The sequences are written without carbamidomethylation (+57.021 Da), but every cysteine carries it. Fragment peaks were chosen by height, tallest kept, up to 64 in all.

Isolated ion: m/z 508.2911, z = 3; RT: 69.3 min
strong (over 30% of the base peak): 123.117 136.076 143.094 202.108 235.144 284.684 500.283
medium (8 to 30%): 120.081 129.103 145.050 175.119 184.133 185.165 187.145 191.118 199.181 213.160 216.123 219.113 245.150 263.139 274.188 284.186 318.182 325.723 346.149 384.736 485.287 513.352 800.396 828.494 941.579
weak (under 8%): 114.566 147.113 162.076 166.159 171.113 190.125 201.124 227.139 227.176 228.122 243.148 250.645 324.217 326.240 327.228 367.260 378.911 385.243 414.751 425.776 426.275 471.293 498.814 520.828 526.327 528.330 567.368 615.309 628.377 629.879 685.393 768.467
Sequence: VILIGNLGQDPEVR
Assignment confidence: 0.90
Molecular formula: C67H115N19O21
Monoisotopic mass: 1521.8515 Da
Mass error: -0.0 ppm
Share of listed intensity explained: 15%
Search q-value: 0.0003
Observed mass: 1521.851 Da
Order taken from the database: V1-I2, I4-L7, G8-Q9, P11-E12
Assignments: y1 (175.119); a2 (185.165); b2 (213.160); y4^2 (250.645); y2 (274.188); b3 (326.240); y4 (500.283); y5 (615.309); y7 (800.396)

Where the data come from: The digest was prepared with trypsin. MS2 spectra: HCD, acquired on Q Exactive HF-X.